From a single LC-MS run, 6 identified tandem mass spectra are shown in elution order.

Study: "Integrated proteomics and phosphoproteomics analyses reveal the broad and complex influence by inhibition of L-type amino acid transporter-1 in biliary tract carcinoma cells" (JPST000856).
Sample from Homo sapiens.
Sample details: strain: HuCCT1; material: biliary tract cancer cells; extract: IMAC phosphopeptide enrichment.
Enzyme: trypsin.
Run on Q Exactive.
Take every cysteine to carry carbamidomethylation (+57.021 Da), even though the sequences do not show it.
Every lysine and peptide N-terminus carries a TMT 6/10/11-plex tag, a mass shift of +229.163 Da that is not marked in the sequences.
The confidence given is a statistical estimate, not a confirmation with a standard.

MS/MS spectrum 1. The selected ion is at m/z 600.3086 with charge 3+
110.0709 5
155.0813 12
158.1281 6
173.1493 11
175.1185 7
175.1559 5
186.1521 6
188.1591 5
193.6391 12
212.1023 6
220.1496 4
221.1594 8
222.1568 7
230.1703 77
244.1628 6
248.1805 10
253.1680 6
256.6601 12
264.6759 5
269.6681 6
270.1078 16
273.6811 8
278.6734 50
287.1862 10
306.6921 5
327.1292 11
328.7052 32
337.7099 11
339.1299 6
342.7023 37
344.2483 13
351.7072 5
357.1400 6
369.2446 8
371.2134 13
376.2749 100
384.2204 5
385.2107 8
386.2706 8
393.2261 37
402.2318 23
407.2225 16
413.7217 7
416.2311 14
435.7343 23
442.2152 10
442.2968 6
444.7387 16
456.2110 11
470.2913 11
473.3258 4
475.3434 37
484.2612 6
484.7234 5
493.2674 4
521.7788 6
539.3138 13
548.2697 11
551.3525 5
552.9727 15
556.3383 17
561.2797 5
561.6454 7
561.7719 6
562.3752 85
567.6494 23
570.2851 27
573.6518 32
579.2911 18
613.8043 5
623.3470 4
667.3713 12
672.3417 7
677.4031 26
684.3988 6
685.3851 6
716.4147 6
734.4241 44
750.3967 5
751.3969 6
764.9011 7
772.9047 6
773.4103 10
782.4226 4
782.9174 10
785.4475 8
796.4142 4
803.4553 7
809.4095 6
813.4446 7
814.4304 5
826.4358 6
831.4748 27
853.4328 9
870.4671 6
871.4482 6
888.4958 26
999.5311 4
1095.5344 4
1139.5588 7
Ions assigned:
ion	m/z
y(1) +K	376.2749
y(2) +V	475.3434
y(3) +S	562.3752
y(4) +D	677.4031
y(5) +G	734.4241
y(6) +P	831.4748
y(7) +G	888.4958
b(1) +R	386.2706
b(1)++	193.6391
b(2)++ +T	244.1628
b(5)++ +S[+79.9663]QE	456.2110
b(6)++ +G	484.7234
y(5)-H2O	716.4147
y(8)-H2O	999.5311
b(2)-NH3	470.2913
b(3)-H3PO4	556.3383
b(3)-H3PO4++	278.6734
b(4)-H3PO4	684.3988
b(4)-H3PO4++	342.7023
b(5)-H3PO4	813.4446
b(5)-H3PO4++	407.2225
b(6)-H3PO4	870.4671
b(6)-H3PO4++	435.7343
b(7)-H3PO4++	484.2612
b(9)-H3PO4	1139.5588
b(9)-H3PO4++	570.2851
b(10)-H3PO4++	613.8043
p-H3PO4+++	567.6494
internal GP	155.0813
internal GPG	212.1023
internal PGD	270.1078
internal GPGD	327.1292
internal PGDS	357.1400
tag ion	230.1703
Possible sequences:
  RTS[+79.9663]QEGPGDSVK [98%]
Monoisotopic mass: 1797.9028 Da; Precursor error: +0.7 ppm; Taxon: Homo sapiens

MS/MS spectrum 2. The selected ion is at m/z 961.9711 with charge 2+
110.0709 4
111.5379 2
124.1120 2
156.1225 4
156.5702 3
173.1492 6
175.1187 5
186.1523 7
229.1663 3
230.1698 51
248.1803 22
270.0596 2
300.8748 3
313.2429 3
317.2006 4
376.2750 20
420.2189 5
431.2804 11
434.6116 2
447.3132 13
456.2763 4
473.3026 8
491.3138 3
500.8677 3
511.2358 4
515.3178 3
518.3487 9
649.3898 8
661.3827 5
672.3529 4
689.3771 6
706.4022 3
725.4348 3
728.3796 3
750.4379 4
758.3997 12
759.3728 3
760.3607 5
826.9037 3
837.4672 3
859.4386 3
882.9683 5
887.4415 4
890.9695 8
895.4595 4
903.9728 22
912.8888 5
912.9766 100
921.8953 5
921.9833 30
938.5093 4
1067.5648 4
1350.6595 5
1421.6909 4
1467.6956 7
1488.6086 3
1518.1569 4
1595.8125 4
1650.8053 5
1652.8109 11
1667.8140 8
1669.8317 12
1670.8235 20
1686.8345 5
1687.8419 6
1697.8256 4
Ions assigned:
ion	m/z
y(1) +K	376.2750
y(2) +A	447.3132
y(3) +A	518.3487
y(4) +M	649.3898
y(5) +T	750.4379
y(6) +S	837.4672
y(7) +T	938.5093
y(8) +E	1067.5648
b(1) +S	317.2006
b(2) +R	473.3026
b(4) +SE	689.3771
b(2)-NH3	456.2763
b(4)-NH3	672.3529
b(5)-H3PO4	758.3997
b(6)-H3PO4	887.4415
a(4)	661.3827
p-H3PO4++	912.9766
tag ion	230.1698
Possible sequences:
  SRSES[+79.9663]ETSTMAAK [98%]
Monoisotopic mass: 1921.9222 Da; Precursor error: +2.8 ppm; Taxon: Homo sapiens

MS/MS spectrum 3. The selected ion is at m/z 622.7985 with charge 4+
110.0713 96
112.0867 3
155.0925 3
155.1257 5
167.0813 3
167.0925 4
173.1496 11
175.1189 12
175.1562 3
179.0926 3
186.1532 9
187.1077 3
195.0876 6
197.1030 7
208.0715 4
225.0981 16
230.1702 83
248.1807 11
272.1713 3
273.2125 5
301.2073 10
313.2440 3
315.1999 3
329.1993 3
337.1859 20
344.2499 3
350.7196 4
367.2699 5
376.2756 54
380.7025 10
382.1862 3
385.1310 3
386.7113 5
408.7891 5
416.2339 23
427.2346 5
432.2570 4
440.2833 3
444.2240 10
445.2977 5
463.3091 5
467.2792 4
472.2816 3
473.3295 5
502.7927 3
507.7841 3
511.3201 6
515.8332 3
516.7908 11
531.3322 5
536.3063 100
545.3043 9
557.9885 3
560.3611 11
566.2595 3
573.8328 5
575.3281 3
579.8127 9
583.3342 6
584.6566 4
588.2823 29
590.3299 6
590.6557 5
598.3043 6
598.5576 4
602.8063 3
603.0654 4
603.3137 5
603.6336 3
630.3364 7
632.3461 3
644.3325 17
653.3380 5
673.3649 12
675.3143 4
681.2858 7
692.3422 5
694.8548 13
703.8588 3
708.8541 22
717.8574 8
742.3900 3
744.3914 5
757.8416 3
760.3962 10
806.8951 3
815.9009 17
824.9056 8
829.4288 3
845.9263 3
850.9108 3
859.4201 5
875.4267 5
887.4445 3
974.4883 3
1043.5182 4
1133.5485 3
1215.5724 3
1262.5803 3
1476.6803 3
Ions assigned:
ion	m/z
y(1) +K	376.2756
y(2) +C	536.3063
y(3) +H	673.3649
y(3)++	337.1859
y(4) +S	760.3962
y(4)++	380.7025
y(5) +D	875.4267
y(6) +V	974.4883
b(1) +A	301.2073
b(2) +D	416.2339
b(4) +GD	588.2823
b(5) +S	675.3143
b(6)++ +K	516.7908
b(7)++ +G	545.3043
b(10)++ +S[+79.9663]EE	757.8416
y(4)-H2O	742.3900
b(6)-H2O++	507.7841
b(8)-H3PO4++	579.8127
b(9)-H3PO4++	644.3325
b(10)-H3PO4++	708.8541
b(12)-H3PO4++	815.9009
b(13)-H3PO4++	859.4201
a(1)	273.2125
p-H3PO4++++	598.3043
internal SH-CO	197.1030
internal SH	225.0981
internal SHC	385.1310
internal SK	445.2977
H immonium	110.0713
tag ion	230.1702
p-H3PO4++++ isotope	598.5576
Possible sequences:
  ADGDSKGS[+79.9663]EEVDSHCK [98%]
Monoisotopic mass: 2487.1557 Da; Precursor error: +3.7 ppm; Taxon: Homo sapiens

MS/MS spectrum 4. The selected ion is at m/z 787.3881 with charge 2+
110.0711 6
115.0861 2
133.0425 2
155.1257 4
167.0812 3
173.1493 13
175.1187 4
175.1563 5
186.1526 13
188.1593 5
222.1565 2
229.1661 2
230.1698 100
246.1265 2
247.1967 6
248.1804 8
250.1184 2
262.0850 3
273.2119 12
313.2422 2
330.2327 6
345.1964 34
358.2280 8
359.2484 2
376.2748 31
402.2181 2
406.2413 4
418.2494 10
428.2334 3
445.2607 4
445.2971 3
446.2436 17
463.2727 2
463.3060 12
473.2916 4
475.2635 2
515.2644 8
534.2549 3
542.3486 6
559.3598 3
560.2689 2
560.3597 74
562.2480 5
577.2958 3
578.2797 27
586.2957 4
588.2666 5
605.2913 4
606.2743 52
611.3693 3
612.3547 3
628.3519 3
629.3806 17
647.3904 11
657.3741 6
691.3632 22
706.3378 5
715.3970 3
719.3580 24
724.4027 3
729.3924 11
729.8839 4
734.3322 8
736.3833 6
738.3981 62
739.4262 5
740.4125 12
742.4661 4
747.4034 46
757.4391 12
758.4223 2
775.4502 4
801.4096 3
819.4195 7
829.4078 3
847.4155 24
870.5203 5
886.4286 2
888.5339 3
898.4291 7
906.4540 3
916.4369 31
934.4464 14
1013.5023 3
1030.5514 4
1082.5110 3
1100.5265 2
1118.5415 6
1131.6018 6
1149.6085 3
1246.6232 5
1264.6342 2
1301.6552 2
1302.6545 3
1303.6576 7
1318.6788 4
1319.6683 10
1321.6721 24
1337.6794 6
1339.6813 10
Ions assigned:
ion	m/z
y(1) +K	376.2748
y(2) +S	463.3060
y(3) +P	560.3597
b(1) +D	345.1964
b(2) +T	446.2436
b(3) +C	606.2743
b(4) +I	719.3580
b(5) +Q	847.4155
y(1)-NH3	359.2484
y(2)-H2O	445.2971
y(3)-H2O	542.3486
y(4)-H3PO4	629.3806
y(5)-H3PO4	757.4391
y(6)-H3PO4	870.5203
y(7)-H3PO4	1030.5514
y(8)-H3PO4	1131.6018
b(2)-H2O	428.2334
b(3)-H2O	588.2666
b(5)-H2O	829.4078
b(6)-H3PO4	916.4369
b(8)-H3PO4	1100.5265
a(2)	418.2494
a(3)	578.2797
a(4)	691.3632
a(5)	819.4195
p-H3PO4++	738.3981
internal TC	262.0850
C(cam) immonium	133.0425
tag ion	230.1698
Possible sequences:
  DTCIQS[+79.9663]PSK [99%]
Monoisotopic mass: 1572.7625 Da; Precursor error: -0.5 ppm; Taxon: Homo sapiens

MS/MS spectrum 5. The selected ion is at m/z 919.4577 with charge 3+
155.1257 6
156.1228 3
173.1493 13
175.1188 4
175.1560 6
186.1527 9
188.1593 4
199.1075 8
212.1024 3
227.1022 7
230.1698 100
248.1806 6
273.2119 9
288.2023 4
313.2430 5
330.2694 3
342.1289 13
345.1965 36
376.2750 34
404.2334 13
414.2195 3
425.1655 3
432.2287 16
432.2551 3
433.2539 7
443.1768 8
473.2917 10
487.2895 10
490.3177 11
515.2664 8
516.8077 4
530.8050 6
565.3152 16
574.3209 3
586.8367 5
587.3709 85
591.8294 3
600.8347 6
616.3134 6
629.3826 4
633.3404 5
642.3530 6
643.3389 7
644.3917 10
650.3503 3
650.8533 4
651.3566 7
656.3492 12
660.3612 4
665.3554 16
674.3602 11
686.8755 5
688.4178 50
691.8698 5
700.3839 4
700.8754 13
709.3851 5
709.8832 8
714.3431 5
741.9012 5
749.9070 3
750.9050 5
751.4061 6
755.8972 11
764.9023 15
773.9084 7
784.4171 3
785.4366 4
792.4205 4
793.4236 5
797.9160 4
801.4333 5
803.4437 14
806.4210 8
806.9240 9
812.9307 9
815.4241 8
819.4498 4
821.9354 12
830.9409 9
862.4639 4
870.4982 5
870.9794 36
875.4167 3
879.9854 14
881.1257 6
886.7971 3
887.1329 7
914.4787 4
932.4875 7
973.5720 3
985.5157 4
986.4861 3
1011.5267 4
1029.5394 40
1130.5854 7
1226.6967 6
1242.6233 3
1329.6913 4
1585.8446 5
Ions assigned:
ion	m/z
y(1) +K	376.2750
y(2) +N	490.3177
y(3) +P	587.3709
y(4) +T	688.4178
y(5) +D	803.4437
y(6) +E	932.4875
y(7) +P	1029.5394
y(8) +T	1130.5854
y(10) +AQ	1329.6913
b(1) +D	345.1965
b(2) +S	432.2287
b(4) +PS	616.3134
b(5) +K	973.5720
b(5)++	487.2895
b(6)++ +S	530.8050
b(9)++ +S[+79.9663]AE	714.3431
y(2)-NH3	473.2917
y(5)-H2O	785.4366
y(6)-H2O	914.4787
y(7)-H2O	1011.5267
b(2)-H2O	414.2195
b(7)-H3PO4++	565.3152
b(8)-H3PO4++	600.8347
b(10)-H3PO4++	700.8754
b(11)-H3PO4++	764.9023
b(12)-H3PO4++	815.4241
a(2)	404.2334
p-H3PO4+++	886.7971
internal TP	199.1075
internal PN	212.1024
internal PE	227.1022
internal PED	342.1289
internal TPED	443.1768
internal SPSK	629.3826
tag ion	230.1698
p-H3PO4+++ isotope	887.1329
Possible sequences:
  DSPSKSS[+79.9663]AEAQTPEDTPNK [90%]
  DSPSKS[+79.9663]SAEAQTPEDTPNK [5%]
Positional isomers that this scan does not fully resolve.
Monoisotopic mass: 2755.3522 Da; Precursor error: -0.3 ppm; Taxon: Homo sapiens

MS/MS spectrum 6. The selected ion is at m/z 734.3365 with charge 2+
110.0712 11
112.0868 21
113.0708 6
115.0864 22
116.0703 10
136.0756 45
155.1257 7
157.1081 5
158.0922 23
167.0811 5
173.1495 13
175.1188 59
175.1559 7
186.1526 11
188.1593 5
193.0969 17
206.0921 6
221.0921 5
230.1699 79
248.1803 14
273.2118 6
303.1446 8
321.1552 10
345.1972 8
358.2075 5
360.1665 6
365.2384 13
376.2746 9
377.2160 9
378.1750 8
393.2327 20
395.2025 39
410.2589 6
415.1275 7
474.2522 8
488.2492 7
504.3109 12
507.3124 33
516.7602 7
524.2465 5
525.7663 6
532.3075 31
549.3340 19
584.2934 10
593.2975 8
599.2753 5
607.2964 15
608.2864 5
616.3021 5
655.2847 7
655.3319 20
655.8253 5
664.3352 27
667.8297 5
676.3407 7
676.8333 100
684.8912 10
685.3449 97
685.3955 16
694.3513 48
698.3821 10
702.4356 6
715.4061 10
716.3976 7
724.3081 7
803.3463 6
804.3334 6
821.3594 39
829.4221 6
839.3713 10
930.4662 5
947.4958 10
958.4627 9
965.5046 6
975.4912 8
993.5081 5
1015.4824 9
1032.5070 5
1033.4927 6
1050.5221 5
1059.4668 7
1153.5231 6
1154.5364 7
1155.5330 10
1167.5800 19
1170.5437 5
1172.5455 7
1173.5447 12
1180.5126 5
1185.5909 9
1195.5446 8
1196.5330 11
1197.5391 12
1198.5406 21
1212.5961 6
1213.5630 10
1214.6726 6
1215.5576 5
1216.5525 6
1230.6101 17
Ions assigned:
ion	m/z
y(1) +R	175.1188
y(3) +GY	395.2025
y(4) +E	524.2465
y(5) +M	655.2847
b(1) +Y	393.2327
b(2) +R	549.3340
y(1)-H2O	157.1081
y(1)-NH3	158.0922
y(2)-NH3	321.1552
y(3)-NH3	378.1750
y(6)-H3PO4	724.3081
y(7)-H3PO4	821.3594
b(2)-NH3	532.3075
b(4)-H3PO4	715.4061
b(4)-H3PO4++	358.2075
b(6)-H3PO4	975.4912
b(6)-H3PO4++	488.2492
b(7)-H3PO4	1032.5070
b(7)-H3PO4++	516.7602
a(1)	365.2384
p-H3PO4++	685.3449
R-NH3 immonium	112.0868
Y immonium	136.0756
tag ion	230.1699
Possible sequences:
  YRPS[+79.9663]MEGYR [99%]
Monoisotopic mass: 1466.6580 Da; Precursor error: +0.3 ppm; Taxon: Homo sapiens